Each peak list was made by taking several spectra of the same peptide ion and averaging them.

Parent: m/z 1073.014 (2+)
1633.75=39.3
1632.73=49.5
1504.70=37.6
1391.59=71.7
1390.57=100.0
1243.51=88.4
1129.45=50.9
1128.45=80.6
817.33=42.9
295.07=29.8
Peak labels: 1128.45: y10, 1243.51: y11, 1390.57: y12, 1632.73: y14, 817.33: y14++, 295.07: b3-H2O, 1129.45: y10 isotope, 1391.59: y12 isotope, 1633.75: y14 isotope
Proposed sequence: NPTTVELFDIAQSNSEHSR
Confidence in the match: toss-up, 60%

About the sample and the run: Sample origin: Zea mays. Acquired with HCD fragmentation. Fragment tolerance: 0.5 m/z.